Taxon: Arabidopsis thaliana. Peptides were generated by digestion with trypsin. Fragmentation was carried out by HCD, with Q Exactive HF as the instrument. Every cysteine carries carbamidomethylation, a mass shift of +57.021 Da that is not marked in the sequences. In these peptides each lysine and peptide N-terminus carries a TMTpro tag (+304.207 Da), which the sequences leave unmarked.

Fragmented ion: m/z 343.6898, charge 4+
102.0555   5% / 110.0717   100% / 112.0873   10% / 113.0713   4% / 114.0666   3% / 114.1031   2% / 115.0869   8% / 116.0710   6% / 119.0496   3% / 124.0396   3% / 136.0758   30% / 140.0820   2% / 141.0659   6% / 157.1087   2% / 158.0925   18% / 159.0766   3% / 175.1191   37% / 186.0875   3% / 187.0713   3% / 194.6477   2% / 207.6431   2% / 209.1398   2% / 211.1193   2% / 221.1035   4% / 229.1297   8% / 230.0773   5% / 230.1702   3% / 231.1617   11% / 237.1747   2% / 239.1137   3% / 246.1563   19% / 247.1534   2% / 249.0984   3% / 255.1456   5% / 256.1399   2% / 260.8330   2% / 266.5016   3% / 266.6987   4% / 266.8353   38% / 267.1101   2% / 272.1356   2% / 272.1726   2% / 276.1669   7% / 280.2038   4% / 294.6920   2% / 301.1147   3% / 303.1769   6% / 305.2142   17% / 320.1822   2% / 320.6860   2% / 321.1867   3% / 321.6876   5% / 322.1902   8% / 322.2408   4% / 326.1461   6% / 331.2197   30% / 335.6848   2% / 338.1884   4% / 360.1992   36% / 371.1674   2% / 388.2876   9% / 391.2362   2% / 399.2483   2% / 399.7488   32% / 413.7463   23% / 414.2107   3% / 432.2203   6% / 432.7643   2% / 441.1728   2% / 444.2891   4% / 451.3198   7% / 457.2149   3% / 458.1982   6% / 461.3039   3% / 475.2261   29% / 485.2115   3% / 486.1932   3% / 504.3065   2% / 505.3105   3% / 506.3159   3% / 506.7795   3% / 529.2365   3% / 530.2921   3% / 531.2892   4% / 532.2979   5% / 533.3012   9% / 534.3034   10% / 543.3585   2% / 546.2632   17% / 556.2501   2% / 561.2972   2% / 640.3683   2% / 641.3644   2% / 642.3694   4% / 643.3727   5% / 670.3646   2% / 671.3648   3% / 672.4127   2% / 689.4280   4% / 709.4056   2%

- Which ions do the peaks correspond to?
  175.1191 y_1 +R, 246.1563 y_2 +A, 360.1992 y_3 +N, 475.2261 y_4 +D, 546.2632 y_5 +A, 231.1617 b_1++ +R, 689.4280 b_3 +VE, 413.7463 b_4++ +H, 276.1669 b_4+++, 506.7795 b_6++ +AD, 338.1884 b_6+++, 157.1087 y_1-H2O, 158.0925 y_1-NH3, 229.1297 y_2-NH3, 457.2149 y_4-H2O, 458.1982 y_4-NH3, 529.2365 y_5-NH3, 543.3585 b_2-NH3, 159.0766 int AD-CO, 186.0875 int NA, 187.0713 int AD, 230.0773 int DN, 239.1137 int EH-CO, 249.0984 int EH-H2O, 267.1101 int EH, 301.1147 int ADN, 102.0555 imm(E), 110.0717 imm(H), 112.0873 imm(R-NH3), 305.2142 cleaved tag

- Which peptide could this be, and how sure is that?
  1. RVEHADNAR (prob. 0.99)

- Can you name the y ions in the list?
  y1, y2, y3, y4 and y5.